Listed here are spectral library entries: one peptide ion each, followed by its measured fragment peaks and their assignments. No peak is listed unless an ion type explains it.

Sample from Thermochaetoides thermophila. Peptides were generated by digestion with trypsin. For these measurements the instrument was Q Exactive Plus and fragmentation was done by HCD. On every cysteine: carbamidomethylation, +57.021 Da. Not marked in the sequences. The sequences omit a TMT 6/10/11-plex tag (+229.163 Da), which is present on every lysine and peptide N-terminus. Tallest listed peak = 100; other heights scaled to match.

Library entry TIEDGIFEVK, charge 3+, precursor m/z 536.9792
120.08,"68" F immonium|230.17,"12" cleaved tag
249.12,"16" internal-FE-CO|277.12,"17" internal-FE
331.22,"5" b1|376.27,"65" y1
444.30,"8" b2|475.34,"69" y2
573.34,"8" b3|586.38,"9" y3-H2O
604.38,"40" y3|688.37,"20" b4
745.39,"100" b5|751.45,"36" y4
830.48,"27" a6|858.47,"67" b6
1005.54,"7" b7
How sure: almost certain, 99%

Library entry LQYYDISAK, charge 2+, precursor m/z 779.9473
136.08,"8" Y immonium|230.17,"100" cleaved tag
315.26,"25" a1|343.25,"44" b1
376.27,"50" y1|447.31,"17" y2
471.31,"43" b2|534.34,"41" y3
606.38,"12" a3|634.37,"26" b3
647.43,"54" y4|762.46,"24" y5
770.94,"8" p-H2O++|797.44,"13" b4
912.47,"76" b5|925.52,"29" y6
1025.55,"23" b6|1088.58,"34" y7
1112.58,"20" b7|1165.61,"7" b8-H2O
1183.62,"9" b8|1199.62,"9" y8-NH3
1216.64,"31" y8
How sure: almost certain, 99%